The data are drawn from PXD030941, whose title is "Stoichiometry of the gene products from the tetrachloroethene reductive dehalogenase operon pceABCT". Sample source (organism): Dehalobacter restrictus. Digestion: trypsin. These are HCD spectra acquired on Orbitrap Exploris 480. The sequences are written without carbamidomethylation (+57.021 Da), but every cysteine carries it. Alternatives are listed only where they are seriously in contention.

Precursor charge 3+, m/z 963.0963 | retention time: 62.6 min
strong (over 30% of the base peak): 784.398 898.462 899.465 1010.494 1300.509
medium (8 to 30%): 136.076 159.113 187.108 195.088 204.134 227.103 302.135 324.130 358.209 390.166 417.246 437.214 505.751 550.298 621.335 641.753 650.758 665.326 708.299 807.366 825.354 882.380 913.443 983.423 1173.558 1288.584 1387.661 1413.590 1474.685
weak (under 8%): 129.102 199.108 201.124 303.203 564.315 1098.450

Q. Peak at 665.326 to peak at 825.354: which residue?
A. The separation is 160.028, consistent with cysteine (C) with carbamidomethylation at residue mass 160.031.

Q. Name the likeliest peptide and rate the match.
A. GHEILDCGTDSDISVDYPEYGFNVGK
Posterior probability: 99%
Alternative assignments: none found

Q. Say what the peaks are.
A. y1-H2O at 129.102, immonium Y at 136.076, y2-NH3 at 187.108, b2 at 195.088, internal PE-CO at 199.108, internal IS at 201.124, y2 at 204.134, internal PE at 227.103, internal SVD at 302.135, y3 at 303.203, b3 at 324.130, internal YPE at 390.166, y4 at 417.246, b4 at 437.214, y9++ at 505.751, b5 at 550.298, y5 at 564.315, y6 at 621.335, b12-H2O++ at 641.753, b12++ at 650.758, b6 at 665.326, internal PEYGFN at 708.299, y7 at 784.398, b7 at 825.354, b8 at 882.380, y8 at 913.443, b9 at 983.423, y9 at 1010.494, b10 at 1098.450, y10 at 1173.558, y11 at 1288.584, b12 at 1300.509, y12 at 1387.661, b13 at 1413.590, y13 at 1474.685

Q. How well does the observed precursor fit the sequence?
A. Theoretical m/z 963.0957; mass error +0.6 ppm.

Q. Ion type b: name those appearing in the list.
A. b2, b3, b4, b5, b6, b7, b8, b9, b10, b12 and b13.

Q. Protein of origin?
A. Ribose-5-phosphate isomerase B (rpiB, A0A857DLZ3), residues 26 to 51.